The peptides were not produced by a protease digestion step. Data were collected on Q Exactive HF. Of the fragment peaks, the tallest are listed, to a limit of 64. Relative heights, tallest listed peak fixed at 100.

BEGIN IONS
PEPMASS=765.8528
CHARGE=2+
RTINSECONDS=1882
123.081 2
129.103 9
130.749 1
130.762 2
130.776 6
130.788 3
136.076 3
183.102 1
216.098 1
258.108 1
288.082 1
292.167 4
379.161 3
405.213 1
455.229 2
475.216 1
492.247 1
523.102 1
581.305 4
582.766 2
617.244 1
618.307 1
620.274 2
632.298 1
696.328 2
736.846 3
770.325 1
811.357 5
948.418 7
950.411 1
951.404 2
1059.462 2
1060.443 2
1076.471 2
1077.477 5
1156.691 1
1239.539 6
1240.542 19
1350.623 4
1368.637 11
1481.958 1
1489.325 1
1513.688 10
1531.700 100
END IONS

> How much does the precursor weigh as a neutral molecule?
Neutral mass: 1529.691 Da; formula: (m/z − 1.00728) × 2.

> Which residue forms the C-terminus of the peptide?
Tyrosine, i.e. Y.

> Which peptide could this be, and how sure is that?
1. YKYQHDDGRVSY: 0.99

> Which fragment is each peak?
Y immonium at 136.076, b2 at 292.167, b3 at 455.229, y5 at 581.305, y10++ at 620.274, y6 at 696.328, y7 at 811.357, y8 at 948.418, b7 at 950.411, y9 at 1076.471, y10 at 1239.539, y11-NH3 at 1350.623

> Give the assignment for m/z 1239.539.
m/z 1239.539 corresponds to y10, i.e. the last 10 residues (YQHDDGRVSY), charge 1+.

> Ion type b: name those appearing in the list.
b2, b3 and b7.

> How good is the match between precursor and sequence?
The calculated m/z equals 765.8522; accordingly, the error equals +0.7 ppm.

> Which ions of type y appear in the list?
y5, y6, y7, y8, y9 and y10.